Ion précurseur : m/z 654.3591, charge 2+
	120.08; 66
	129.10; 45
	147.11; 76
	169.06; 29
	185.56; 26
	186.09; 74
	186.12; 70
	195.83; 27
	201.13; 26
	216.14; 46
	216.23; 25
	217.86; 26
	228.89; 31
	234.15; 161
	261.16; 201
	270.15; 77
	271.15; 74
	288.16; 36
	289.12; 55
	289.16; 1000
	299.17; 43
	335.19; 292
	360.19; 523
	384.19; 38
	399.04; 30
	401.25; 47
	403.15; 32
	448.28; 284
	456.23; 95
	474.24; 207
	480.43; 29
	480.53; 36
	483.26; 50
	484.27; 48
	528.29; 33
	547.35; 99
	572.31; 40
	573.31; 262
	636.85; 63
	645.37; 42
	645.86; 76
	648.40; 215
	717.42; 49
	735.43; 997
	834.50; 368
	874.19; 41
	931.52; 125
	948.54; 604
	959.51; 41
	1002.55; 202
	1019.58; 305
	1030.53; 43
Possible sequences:
1. (fo)-FLANVSTVLTSK, probability 85%
Modifications: formylation on the N-terminus; Precursor error: -7.4 ppm; Share of listed intensity explained: 88%; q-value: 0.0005; Observed mass: 1306.704 Da; Residues whose order the peaks leave open: F1-L2
Ions assigned:
	120.08; 66 <Imm-F>
	129.10; 45 <y1-H2O>
	147.11; 76 <y1>
	169.06; 29 <unassigned>
	185.56; 26 <unassigned>
	186.09; 74 <internal AN>
	186.12; 70 <unassigned>
	195.83; 27 <unassigned>
	201.13; 26 <internal TV>
	216.14; 46 <y2-H2O>
	216.23; 25 <unassigned>
	217.86; 26 <unassigned>
	228.89; 31 <unassigned>
	234.15; 161 <y2>
	261.16; 201 <a2>
	270.15; 77 <internal VST-H2O>
	271.15; 74 <b2-H2O>
	288.16; 36 <internal VST>
	289.12; 55 <unassigned>
	289.16; 1000 <b2>
	299.17; 43 <internal LAN>
	335.19; 292 <y3>
	360.19; 523 <b3>
	384.19; 38 <unassigned>
	399.04; 30 <unassigned>
	401.25; 47 <unassigned>
	403.15; 32 <unassigned>
	448.28; 284 <y4>
	456.23; 95 <b4-H2O>
	474.24; 207 <b4>
	480.43; 29 <unassigned>
	480.53; 36 <unassigned>
	483.26; 50 <unassigned>
	484.27; 48 <unassigned>
	528.29; 33 <unassigned>
	547.35; 99 <y5>
	572.31; 40 <unassigned>
	573.31; 262 <b5>
	636.85; 63 <unassigned>
	645.37; 42 <precursor-H2O^2+>
	645.86; 76 <unassigned>
	648.40; 215 <y6>
	717.42; 49 <y7-H2O>
	735.43; 997 <y7>
	834.50; 368 <y8>
	874.19; 41 <unassigned>
	931.52; 125 <y9-NH3>
	948.54; 604 <y9>
	959.51; 41 <unassigned>
	1002.55; 202 <y10-NH3>
	1019.58; 305 <y10>
	1030.53; 43 <unassigned>

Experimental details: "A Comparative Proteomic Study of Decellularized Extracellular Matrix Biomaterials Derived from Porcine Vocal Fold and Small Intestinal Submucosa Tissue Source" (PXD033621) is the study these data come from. The biological source of the sample is Sus scrofa. Conditions of this sample: material: vocal fold; treatment: decellularized. Enzyme used for proteolysis: trypsin. Measured on Orbitrap Fusion.